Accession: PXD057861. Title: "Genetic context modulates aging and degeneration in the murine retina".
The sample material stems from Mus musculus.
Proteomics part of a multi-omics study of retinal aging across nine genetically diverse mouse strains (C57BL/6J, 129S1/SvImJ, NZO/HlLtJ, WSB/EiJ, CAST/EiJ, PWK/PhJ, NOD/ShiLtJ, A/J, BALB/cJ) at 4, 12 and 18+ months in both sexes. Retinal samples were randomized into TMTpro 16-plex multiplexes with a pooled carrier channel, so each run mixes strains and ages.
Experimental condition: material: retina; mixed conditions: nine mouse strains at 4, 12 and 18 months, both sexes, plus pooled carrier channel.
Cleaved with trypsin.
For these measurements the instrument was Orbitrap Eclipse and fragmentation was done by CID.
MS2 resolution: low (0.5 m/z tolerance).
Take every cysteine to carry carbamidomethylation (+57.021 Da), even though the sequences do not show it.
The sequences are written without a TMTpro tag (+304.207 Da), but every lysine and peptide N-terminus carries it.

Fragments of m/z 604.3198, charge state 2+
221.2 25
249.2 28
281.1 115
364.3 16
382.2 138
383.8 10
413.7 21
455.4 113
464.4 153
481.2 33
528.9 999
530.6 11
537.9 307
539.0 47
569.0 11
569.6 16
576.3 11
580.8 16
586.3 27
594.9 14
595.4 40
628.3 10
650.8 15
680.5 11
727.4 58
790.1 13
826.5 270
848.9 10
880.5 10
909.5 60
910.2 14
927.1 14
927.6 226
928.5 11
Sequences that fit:
- GFAFVTFD	0.99
Elemental formula: C53[13C]7H83N9[15N]2O15; Monoisotopic mass: 1206.6246 Da; Mass error: +0.4 ppm; Cleavages seen: 3 of 7; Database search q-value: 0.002; Precursor neutral mass: 1206.625 Da; Peptide ends: one end was not made by the enzyme; Residues whose order the peaks leave open: G1-F4, F7-D8
Explained peaks:
221.2 25 unknown
249.2 28 unknown
281.1 115 y2
364.3 16 unknown
382.2 138 y3
383.8 10 unknown
413.7 21 unknown
455.4 113 unknown
464.4 153 unknown
481.2 33 y4
528.9 999 unknown
530.6 11 unknown
537.9 307 unknown
539.0 47 unknown
569.0 11 unknown
569.6 16 unknown
576.3 11 unknown
580.8 16 unknown
586.3 27 unknown
594.9 14 unknown
595.4 40 p-H2O++
628.3 10 unknown
650.8 15 unknown
680.5 11 unknown
727.4 58 b4
790.1 13 unknown
826.5 270 b5
848.9 10 unknown
880.5 10 unknown
909.5 60 b6-H2O
910.2 14 unknown
927.1 14 unknown
927.6 226 b6
928.5 11 b6 13C